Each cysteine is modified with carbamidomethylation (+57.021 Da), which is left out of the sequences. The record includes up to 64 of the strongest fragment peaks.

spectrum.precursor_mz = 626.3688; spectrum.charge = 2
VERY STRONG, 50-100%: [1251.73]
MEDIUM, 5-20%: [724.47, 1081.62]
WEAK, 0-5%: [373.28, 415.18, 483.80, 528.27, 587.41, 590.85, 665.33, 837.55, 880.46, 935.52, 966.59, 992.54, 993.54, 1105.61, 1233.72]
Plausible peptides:
1. AVDELHK[hydroxyisobutyryl]LLK (prob. 90%)
Theoretical neutral mass: 1250.7234 Da
Mass error: -0.3 ppm
Bonds covered: 9 of 9
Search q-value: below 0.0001
Observed mass: 1250.723 Da
Residues the ladder does not order: none
Matched peaks:
373.28,y3
415.18,b4
483.80,y7^2+
528.27,b5
587.41,y4
590.85,y9^2+
665.33,b6
724.47,y5
837.55,y6
966.59,y7
992.54,b8
1081.62,y8
1105.61,b9
1251.73,precursor

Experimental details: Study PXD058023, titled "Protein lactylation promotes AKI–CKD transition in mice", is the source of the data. Organism(s): Mus musculus. Experimental condition: material: kidney. Peptides were produced with trypsin as the protease. MS used: timsTOF Pro. Where isotope peaks gave a fragment's charge, it was converted to its singly charged m/z.